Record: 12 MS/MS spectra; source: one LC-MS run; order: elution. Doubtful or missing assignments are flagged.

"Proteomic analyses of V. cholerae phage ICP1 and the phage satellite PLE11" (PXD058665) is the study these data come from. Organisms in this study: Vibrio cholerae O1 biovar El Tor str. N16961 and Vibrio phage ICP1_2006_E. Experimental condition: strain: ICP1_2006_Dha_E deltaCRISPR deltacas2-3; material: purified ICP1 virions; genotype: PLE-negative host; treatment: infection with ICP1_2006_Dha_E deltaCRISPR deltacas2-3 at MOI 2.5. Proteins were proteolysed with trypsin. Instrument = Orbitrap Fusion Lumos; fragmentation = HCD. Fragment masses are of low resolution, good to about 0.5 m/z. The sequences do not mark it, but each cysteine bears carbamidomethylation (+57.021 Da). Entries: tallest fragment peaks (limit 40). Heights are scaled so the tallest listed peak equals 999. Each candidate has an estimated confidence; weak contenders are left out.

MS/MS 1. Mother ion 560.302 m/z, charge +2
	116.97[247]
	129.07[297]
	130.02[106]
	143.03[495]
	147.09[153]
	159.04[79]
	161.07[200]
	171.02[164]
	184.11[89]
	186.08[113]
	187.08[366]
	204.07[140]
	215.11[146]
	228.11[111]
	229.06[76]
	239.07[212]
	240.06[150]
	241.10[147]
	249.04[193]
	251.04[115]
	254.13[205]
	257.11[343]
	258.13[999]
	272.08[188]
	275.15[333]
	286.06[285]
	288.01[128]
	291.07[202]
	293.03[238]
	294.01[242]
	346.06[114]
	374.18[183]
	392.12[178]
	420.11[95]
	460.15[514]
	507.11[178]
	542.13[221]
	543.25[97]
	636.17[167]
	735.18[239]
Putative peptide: no confident match

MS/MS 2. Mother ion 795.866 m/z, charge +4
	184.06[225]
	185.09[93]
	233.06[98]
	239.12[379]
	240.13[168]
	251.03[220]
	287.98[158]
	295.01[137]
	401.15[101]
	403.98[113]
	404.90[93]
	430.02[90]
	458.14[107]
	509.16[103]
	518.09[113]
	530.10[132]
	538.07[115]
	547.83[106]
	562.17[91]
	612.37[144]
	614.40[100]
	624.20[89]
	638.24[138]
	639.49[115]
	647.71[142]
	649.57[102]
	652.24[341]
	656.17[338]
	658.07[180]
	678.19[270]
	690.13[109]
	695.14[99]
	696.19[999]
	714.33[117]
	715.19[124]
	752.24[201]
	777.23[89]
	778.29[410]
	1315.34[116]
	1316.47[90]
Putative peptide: QQMTNLHAGDQAYM(+15.99)FLPSDTHSETGQGAK as its M+1 isotope
Probability correct: 60%
Close rivals: QQM(+15.99)TNLHAGDQAYMFLPSDTHSETGQ(+0.98)GAK [20%]; QQMTNLHAGDQAYM(+15.99)FLPSDTHSETGQ(+0.98)GAK [5%]
Assignments (first sequence): [(690.13, "y7"), (777.23, "y8"), (658.07, "y13^2"), (714.33, "y14^2"), (239.12, "b2-H2O")]

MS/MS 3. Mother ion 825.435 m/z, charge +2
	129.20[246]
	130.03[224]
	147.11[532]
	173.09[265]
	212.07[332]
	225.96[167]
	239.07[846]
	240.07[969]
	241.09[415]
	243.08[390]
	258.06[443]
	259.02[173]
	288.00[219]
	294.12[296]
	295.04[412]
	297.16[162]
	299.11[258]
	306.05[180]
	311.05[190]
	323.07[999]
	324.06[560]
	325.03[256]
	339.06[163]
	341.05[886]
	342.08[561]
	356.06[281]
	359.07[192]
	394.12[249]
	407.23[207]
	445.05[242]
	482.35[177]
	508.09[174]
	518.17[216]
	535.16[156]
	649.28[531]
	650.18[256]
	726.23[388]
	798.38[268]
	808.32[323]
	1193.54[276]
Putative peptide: QQ(+0.98)TVSTQQVNQLFK
Probability correct: 70%
Close rivals: Q(+0.98)QTVSTQQVNQLFK [25%]
Same sequence; the site is what is uncertain.
Assignments (first sequence): [(147.11, "y1"), (294.12, "y2"), (407.23, "y3"), (535.16, "y4"), (649.28, "y5"), (258.06, "b2"), (359.07, "b3"), (129.20, "y1-H2O"), (518.17, "y4-NH3"), (240.07, "b2-H2O"), (341.05, "b3-H2O"), (650.18, "y5 isotope")]

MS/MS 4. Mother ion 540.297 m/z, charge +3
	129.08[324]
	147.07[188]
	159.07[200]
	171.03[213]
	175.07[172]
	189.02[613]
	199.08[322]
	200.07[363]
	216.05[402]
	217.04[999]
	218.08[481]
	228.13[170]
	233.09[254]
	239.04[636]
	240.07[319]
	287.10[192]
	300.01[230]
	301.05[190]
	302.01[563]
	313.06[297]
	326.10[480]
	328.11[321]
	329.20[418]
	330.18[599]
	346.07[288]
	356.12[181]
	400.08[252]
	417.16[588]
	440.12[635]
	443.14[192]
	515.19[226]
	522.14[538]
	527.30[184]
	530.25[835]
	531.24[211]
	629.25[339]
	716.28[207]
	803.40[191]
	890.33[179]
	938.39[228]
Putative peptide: SQ(+0.98)ILSQASSSVLAQAK
Probability correct: 75%
Close rivals: SQILSQ(+0.98)ASSSVLAQAK [15%]
Same sequence; the site is what is uncertain.
Assignments (first sequence): [(147.07, "y1"), (218.08, "y2"), (346.07, "y3"), (417.16, "y4"), (629.25, "y6"), (716.28, "y7"), (803.40, "y8"), (890.33, "y9"), (217.04, "b2"), (330.18, "b3"), (443.14, "b4"), (129.08, "y1-H2O"), (200.07, "y2-H2O"), (328.11, "y3-H2O"), (313.06, "b3-NH3"), (189.02, "a2"), (302.01, "a3"), (530.25, "y5 or b5")]

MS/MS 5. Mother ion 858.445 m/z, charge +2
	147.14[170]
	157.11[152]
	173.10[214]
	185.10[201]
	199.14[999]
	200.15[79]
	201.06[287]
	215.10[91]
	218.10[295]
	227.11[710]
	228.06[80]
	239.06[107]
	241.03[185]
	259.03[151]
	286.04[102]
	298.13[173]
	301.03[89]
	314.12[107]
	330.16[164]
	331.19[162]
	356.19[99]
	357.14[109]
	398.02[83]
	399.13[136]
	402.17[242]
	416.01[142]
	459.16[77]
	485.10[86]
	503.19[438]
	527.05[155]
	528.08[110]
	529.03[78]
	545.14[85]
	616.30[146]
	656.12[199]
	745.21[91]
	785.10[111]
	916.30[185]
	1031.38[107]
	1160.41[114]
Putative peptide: no reliable match

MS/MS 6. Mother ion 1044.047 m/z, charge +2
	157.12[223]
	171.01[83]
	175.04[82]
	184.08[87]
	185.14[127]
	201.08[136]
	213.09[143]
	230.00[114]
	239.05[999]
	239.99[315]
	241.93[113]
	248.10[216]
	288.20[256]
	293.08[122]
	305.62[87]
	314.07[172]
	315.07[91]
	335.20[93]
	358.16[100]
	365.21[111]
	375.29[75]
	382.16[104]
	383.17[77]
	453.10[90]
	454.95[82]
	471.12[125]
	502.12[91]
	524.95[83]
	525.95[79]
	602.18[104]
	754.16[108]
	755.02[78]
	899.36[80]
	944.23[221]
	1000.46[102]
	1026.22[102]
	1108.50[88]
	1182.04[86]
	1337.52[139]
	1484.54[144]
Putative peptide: IAETTSFGGN(+0.98)KLLNGTFSTK
Probability correct: 60%
Close rivals: IAETTSFGGNKLLN(+0.98)GTFSTK [25%]
Same sequence; the site is what is uncertain.
Assignments (first sequence): [(248.10, "y2"), (335.20, "y3"), (754.16, "y7"), (1108.50, "y10"), (1337.52, "y13"), (1484.54, "y14"), (185.14, "b2"), (314.07, "b3"), (230.00, "y2-H2O"), (157.12, "a2")]

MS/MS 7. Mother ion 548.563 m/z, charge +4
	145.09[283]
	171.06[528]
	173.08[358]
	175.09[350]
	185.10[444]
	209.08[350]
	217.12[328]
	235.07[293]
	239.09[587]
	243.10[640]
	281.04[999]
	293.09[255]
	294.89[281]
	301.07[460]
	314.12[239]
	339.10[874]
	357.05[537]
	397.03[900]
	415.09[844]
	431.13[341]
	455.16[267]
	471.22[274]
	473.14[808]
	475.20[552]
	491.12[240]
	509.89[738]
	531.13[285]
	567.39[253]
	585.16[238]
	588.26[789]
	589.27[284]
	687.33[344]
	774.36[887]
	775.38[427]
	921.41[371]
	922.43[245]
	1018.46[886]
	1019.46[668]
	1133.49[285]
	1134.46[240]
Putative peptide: KTGAINTTTAVN(+0.98)PFSVLATKR
Probability correct: 95%
Assignments: [(175.09, "y1"), (475.20, "y4"), (588.26, "y5"), (294.89, "y5^2"), (687.33, "y6"), (774.36, "y7"), (921.41, "y8"), (1018.46, "y9"), (509.89, "y9^2"), (1133.49, "y10"), (567.39, "y10^2"), (471.22, "b5"), (585.16, "b6"), (293.09, "b6^2"), (589.27, "y5 isotope"), (775.38, "y7 isotope"), (922.43, "y8 isotope"), (1019.46, "y9 isotope"), (1134.46, "y10 isotope")]

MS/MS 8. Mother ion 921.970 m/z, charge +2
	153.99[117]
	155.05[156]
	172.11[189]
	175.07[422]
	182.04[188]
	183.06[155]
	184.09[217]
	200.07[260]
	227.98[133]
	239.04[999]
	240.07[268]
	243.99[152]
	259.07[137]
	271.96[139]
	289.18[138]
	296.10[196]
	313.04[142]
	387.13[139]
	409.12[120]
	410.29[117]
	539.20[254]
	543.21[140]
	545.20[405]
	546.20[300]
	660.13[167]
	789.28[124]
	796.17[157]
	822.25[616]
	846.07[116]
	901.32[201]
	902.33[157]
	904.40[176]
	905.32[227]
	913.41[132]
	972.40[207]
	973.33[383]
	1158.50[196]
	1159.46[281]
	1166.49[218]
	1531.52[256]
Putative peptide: QALNEESVALQDE(+14.02)LNR
Probability correct: 85%
Assignments: [(175.07, "y1"), (289.18, "y2"), (545.20, "y4"), (660.13, "y5"), (901.32, "y7"), (972.40, "y8"), (1158.50, "y10"), (822.25, "y14^2"), (200.07, "b2"), (313.04, "b3"), (271.96, "y2-NH3"), (182.04, "b2-H2O"), (296.10, "b3-NH3"), (409.12, "b4-H2O"), (539.20, "b5-NH3"), (1166.49, "b11-NH3"), (172.11, "a2")]

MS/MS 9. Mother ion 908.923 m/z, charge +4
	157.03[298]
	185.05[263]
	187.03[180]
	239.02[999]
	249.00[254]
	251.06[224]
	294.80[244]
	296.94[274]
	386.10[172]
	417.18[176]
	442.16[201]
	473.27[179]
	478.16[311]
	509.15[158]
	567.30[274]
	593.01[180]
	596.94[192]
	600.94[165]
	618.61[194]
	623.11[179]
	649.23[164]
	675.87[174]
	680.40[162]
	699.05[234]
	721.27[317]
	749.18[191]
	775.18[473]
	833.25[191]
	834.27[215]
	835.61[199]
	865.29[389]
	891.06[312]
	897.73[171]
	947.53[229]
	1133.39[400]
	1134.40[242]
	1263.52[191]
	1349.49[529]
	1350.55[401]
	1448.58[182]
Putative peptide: M(+15.99)TSGGDDFKNTGATLYYDETVSEADIIKDMATR as its M+1 isotope
Probability correct: 90%
Assignments: [(478.16, "y4"), (593.01, "y5"), (296.94, "y5^2"), (721.27, "y6"), (834.27, "y7"), (947.53, "y8"), (1133.39, "y10"), (567.30, "y10^2"), (1349.49, "y12"), (1448.58, "y13"), (775.18, "y14^2"), (897.73, "y16^2"), (249.00, "b2"), (157.03, "y1-H2O"), (1134.40, "y10 isotope"), (1350.55, "y12 isotope")]

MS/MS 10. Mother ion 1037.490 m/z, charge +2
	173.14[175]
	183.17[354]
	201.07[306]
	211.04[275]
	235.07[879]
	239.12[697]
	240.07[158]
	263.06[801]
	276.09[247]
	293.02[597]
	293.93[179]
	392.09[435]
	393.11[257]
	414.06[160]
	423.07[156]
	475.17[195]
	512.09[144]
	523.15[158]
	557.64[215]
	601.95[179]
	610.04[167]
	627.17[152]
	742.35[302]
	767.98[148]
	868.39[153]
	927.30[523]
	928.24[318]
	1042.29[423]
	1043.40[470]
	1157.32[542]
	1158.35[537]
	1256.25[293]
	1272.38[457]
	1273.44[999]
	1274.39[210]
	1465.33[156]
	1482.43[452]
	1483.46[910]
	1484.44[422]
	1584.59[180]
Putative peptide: VYEVTPLNDDWN(+0.98)GFFTR
Probability correct: 95%
Assignments: [(276.09, "y2"), (423.07, "y3"), (627.17, "y5"), (742.35, "y6"), (1043.40, "y8"), (1272.38, "y10"), (1482.43, "y12"), (263.06, "b2"), (392.09, "b3"), (235.07, "a2")]

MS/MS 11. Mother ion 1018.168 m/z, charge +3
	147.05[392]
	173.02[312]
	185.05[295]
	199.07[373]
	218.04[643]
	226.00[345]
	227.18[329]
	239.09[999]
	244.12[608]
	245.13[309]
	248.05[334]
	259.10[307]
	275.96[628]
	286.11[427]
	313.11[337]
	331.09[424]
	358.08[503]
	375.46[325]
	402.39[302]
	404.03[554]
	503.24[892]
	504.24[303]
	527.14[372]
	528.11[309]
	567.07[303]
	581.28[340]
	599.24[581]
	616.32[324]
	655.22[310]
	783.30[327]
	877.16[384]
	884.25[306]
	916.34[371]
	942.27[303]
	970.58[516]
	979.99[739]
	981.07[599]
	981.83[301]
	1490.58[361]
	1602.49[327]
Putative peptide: no peptide assigned

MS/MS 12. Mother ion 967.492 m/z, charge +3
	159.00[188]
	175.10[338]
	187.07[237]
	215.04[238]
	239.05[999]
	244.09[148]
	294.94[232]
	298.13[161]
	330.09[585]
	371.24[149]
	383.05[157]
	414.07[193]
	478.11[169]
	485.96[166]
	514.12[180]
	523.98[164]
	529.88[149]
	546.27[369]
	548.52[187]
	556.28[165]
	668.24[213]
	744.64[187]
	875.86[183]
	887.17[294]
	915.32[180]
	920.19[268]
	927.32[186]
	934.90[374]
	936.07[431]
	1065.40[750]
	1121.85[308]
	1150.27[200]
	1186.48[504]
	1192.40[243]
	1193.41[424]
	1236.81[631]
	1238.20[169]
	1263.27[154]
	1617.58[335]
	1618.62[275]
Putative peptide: VDDVTEIEQVRPLVDE(+14.02)EFINGWQR
Probability correct: 40%
Close rivals: VDDVTEIEQVRPLVDEE(+14.02)FINGWQR [40%]
Same sequence; the site is what is uncertain.
Assignments (first sequence): [(175.10, "y1"), (546.27, "y4"), (1192.40, "y9"), (887.17, "y14^2"), (1065.40, "y17^2"), (1121.85, "y18^2"), (1186.48, "y19^2"), (1236.81, "y20^2"), (934.90, "y23^3"), (215.04, "b2"), (330.09, "b3"), (187.07, "a2"), (159.00, "immonium W")]